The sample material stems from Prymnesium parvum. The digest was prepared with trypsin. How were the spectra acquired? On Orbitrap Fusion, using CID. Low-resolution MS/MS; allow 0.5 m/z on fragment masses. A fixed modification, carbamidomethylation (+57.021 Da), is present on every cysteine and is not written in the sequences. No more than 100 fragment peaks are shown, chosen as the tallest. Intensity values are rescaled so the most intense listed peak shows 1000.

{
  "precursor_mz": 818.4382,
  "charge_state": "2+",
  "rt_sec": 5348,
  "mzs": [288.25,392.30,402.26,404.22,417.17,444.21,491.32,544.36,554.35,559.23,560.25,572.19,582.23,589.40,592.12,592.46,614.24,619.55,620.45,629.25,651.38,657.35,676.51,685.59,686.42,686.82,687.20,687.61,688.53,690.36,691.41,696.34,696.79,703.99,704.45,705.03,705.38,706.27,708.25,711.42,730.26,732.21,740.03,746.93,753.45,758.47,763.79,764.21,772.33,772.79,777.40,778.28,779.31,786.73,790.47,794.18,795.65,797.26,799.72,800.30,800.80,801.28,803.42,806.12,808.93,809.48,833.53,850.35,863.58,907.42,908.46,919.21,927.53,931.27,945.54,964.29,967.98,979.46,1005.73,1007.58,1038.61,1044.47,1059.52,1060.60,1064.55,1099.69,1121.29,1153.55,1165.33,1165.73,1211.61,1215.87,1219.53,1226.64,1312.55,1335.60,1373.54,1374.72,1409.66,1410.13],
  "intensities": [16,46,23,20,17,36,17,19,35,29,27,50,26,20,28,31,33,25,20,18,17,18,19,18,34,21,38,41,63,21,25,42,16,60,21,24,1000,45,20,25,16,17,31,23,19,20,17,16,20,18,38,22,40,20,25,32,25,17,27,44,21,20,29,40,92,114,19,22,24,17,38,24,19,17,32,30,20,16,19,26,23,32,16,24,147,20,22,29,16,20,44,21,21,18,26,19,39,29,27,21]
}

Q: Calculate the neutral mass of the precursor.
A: Multiplying (m/z − 1.00728) by 2 gives a neutral mass of 1634.862 Da.

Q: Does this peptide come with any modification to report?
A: No reportable modification.

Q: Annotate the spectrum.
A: {"y4": 392.30, "y5 +V": 491.32, "y6 +T": 592.46, "y7 +V": 691.41, "y8 +V": 790.47, "y10 +GC": 1007.58, "y11 +G": 1064.55, "y12 +F": 1211.61, "y14 +PT": 1409.66, "y14²⁺": 705.38, "b7": 686.42, "b9 +CV": 945.54, "b10 +V": 1044.47, "b5-H2O": 554.35, "precursor-H2O²⁺": 809.48}

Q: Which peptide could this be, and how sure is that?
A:
- LLPTFGGCVVTVSSAK (0.99)